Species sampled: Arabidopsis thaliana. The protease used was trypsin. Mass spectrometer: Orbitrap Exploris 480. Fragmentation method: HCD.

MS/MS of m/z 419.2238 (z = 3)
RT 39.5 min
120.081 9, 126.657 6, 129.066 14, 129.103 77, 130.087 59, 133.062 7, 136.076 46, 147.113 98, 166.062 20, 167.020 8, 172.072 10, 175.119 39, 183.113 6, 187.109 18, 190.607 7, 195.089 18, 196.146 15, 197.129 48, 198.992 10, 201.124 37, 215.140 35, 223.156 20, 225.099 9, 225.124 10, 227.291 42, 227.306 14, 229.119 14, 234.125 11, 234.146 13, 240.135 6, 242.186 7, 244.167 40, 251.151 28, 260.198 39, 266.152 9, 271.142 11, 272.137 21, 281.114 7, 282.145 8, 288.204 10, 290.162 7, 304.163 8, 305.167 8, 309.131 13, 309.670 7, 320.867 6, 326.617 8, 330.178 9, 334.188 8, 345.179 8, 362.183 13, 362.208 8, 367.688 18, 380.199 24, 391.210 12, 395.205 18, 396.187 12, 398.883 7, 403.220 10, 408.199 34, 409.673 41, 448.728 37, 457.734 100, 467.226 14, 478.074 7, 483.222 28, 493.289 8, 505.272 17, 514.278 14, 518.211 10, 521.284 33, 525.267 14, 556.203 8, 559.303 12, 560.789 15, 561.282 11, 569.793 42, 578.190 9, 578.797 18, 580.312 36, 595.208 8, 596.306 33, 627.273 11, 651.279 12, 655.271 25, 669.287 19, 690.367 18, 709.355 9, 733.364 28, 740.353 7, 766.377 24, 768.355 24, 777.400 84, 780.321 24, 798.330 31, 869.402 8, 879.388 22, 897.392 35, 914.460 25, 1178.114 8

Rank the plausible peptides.
1) VEIHSSDEVIK (very strong, 99%)

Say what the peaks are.
147.113 [y1]; 260.198 [y2]; 690.367 [y6]; 777.400 [y7]; 914.460 [y8]; 457.734 [y8^2+]; 514.278 [y9^2+]; 578.797 [y10^2+]; 229.119 [b2]; 240.135 [b4^2+]; 768.355 [b7]; 897.392 [b8]; 129.103 [y1-18]; 130.087 [y1-17]; 242.186 [y2-18]; 380.199 [y7-18^2+]; 448.728 [y8-18^2+]; 505.272 [y9-18^2+]; 569.793 [y10-18^2+]; 879.388 [b8-18]; 201.124 [a2]; 869.402 [a8]; 467.226 [internal EIHS]

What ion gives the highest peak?
Ion: y8^2+. m/z: 457.734. Corresponds to the last 8 residues (HSSDEVIK), charge 2+.

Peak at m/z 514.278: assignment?
The ion observed at m/z 514.278 is y9^2+. It represents the last 9 residues (IHSSDEVIK), charge 2+.